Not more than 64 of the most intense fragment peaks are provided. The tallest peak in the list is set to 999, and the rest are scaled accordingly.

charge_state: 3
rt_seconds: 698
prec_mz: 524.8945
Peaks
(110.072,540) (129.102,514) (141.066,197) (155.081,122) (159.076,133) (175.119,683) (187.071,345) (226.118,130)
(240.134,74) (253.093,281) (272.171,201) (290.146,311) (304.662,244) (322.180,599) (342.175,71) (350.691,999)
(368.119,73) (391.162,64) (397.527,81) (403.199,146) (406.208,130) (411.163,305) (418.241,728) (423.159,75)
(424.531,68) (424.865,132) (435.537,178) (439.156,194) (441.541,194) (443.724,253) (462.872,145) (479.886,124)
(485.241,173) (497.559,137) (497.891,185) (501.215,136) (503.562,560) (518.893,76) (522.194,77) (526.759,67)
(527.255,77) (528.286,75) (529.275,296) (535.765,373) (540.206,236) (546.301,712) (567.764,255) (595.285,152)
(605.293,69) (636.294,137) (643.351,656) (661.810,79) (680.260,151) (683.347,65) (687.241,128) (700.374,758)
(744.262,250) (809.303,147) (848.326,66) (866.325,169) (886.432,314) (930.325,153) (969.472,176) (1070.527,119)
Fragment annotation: 350.691 = y_6^2+; 700.374 = y_6; 418.241 = y_3; 546.301 = y_4; 175.119 = y_1; 643.351 = y_5; 322.180 = y_5^2+; 503.562 = prec-64^3+; 110.072 = imm(H); 535.765 = y_10-64^2+; 187.071 = b_2; 886.432 = y_8; 290.146 = y_2; 411.163 = a_4; 529.275 = y_4-17; 253.093 = int. DH; 567.764 = y_10^2+; 443.724 = y_8^2+; 744.262 = b_7; 540.206 = b_5; 439.156 = b_4; 969.472 = y_9-64; 866.325 = b_9-64; 930.325 = b_9; 680.260 = b_7-64; 809.303 = b_8-64; 462.872 = y_12^3+; 636.294 = y_11^2+; 501.215 = y_13^3+; 159.076 = a_2; 226.118 = int. PQ; 406.208 = y_7-18^2+; 687.241 = b_6; 155.081 = int. GP; 1070.527 = y_10-64; 522.194 = b_5-18; 518.893 = prec-18^3+; 528.286 = y_4-18; 368.119 = int. DDH; 342.175 = y_6-17^2+; 424.531 = y_11^3+; 683.347 = y_6-17
Proposed sequence: ADDHTM[Oxidation]GEGPQKDR, secure
Modified residues: oxidation on M6
Formula: C61H97N21O26S
Explained intensity: 79%
Bonds covered: 13 of 13
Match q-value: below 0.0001
Protein's organism: Mytilus edulis

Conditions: The sample analysed here came from Mytilus edulis. Conditions of this sample: material: digestive gland mitochondria; extract: phosphoprotein enrichment; treatment: normoxic control. Proteins were cut into peptides with trypsin. The mass spectrometer used for acquisition was Q Exactive.